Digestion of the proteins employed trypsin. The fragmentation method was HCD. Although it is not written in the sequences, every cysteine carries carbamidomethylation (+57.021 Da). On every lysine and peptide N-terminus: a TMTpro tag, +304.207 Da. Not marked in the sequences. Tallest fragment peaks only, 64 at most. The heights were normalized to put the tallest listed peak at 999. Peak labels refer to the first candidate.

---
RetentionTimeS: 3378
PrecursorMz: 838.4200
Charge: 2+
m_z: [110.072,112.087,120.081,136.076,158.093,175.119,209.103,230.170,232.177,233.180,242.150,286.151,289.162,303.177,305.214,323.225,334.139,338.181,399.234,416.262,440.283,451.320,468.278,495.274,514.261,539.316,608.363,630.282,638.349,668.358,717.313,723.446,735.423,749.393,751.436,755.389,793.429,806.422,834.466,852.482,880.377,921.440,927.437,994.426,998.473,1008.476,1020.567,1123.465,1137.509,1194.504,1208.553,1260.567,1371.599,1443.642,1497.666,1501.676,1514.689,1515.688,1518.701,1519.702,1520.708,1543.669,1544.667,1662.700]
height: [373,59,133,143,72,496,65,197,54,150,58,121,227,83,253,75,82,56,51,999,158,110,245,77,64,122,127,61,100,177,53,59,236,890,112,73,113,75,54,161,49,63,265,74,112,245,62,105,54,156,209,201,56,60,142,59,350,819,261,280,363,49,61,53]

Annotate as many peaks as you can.
112.087: immonium R-NH3
120.081: immonium F
136.076: immonium Y
158.093: y1-NH3
175.119: y1
242.150: IQ internal
286.151: y2-NH3
303.177: y2
305.214: cleaved tag
334.139: DAF internal
399.234: y3-NH3
416.262: y3
440.283: a1
468.278: b1
514.261: y4-NH3
539.316: b2
668.358: b3
749.393: y6
755.389: b4
921.440: y8
927.437: b6
998.473: b7
1008.476: y9
1137.509: y10
1208.553: y11
1260.567: b9

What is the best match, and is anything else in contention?
YAESGDAFDIQR, probability 0.99
Apparently also in the isolation window: MTTLTPAYHAENYSPEDNR (3+, m/z 838.74): y2 289.162, y5 630.282, b3 638.349, y6 717.313, b4 751.436, b5 852.482, y7 880.377, y8 994.426, b7 1020.567, y9 1123.465, y10 1194.504